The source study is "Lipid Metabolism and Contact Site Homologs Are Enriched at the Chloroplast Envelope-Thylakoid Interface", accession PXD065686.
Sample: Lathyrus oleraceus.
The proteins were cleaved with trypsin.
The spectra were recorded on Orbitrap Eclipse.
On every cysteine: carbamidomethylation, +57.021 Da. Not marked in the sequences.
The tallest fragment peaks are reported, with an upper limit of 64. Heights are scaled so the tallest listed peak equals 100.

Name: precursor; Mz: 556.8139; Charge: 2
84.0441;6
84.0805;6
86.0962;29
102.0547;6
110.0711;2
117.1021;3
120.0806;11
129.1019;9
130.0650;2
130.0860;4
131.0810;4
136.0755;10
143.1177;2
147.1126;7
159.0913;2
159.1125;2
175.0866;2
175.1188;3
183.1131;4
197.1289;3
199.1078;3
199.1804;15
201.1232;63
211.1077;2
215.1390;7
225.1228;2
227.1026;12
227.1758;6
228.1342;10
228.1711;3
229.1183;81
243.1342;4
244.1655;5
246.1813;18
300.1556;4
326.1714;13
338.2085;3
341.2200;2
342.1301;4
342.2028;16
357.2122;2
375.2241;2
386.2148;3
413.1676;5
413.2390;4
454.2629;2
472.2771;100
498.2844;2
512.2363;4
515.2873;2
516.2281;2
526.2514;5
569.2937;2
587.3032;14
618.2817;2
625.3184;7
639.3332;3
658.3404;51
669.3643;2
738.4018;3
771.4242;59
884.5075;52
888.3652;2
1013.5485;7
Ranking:
1. VQ(deam)ILADPEVK (secure, 99%)
Precursor error: +0.7 ppm | Explained intensity: 86% | Bond coverage: 9 of 9 | Measured neutral mass: 1111.613 Da | Order not fixed by the main ion series: none
Fragment assignments: 147.1126 is y(1) | 246.1813 is y(2) | 375.2241 is y(3) | 472.2771 is y(4) | 587.3032 is y(5) | 658.3404 is y(6) | 771.4242 is y(7) | 386.2148 is y(7)++ | 884.5075 is y(8) | 1013.5485 is y(9) | 229.1183 is b(2) | 342.2028 is b(3) | 738.4018 is b(7) | 129.1019 is y(1)-H2O | 130.0860 is y(1)-NH3 | 228.1711 is y(2)-H2O | 357.2122 is y(3)-H2O | 454.2629 is y(4)-H2O | 569.2937 is y(5)-H2O | 211.1077 is b(2)-H2O | 201.1232 is a(2) | 199.1078 is int. PE-CO | 199.1804 is int. IL-CO | 215.1390 is int. Q(deam)I-CO | 227.1026 is int. PE | 227.1758 is int. IL | 243.1342 is int. Q(deam)I | 300.1556 is int. LAD | 326.1714 is int. PEV | 342.1301 is int. DPE | 413.1676 is int. ADPE | 413.2390 is int. ILAD | 84.0441 is E-H2O immonium | 84.0805 is K-NH3 immonium | 86.0962 is L/I immonium | 102.0547 is E immonium